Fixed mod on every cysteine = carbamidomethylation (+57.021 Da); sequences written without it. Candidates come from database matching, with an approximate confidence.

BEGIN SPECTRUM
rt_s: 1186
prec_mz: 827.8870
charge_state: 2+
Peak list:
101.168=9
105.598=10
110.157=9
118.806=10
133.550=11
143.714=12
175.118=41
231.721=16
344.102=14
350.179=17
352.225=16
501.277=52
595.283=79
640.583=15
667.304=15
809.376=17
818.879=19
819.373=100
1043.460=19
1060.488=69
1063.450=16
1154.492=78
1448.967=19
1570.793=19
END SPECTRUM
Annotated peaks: precursor-NH3++ = 819.373, y4+ = 595.283, y9+ = 1154.492, b9+ = 1060.488, b4+ = 501.277, y1+ = 175.118, b9-NH3+ = 1043.460, precursor-H2O++ = 818.879, y6+ = 809.376, b11-H2O++ = 667.304
Candidates:
1) RKTDESEVDYQER, probability 90%
Modifications: none | Error: +0.0 ppm | Share of listed intensity explained: 72% | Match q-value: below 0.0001 | Neutral mass: 1653.759 Da

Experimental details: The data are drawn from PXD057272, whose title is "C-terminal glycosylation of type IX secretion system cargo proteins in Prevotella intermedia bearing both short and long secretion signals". Sample source (organism): Prevotella intermedia ATCC 25611 = DSM 20706. Proteins were cut into peptides with trypsin. What were the spectra measured on? Orbitrap Fusion Lumos.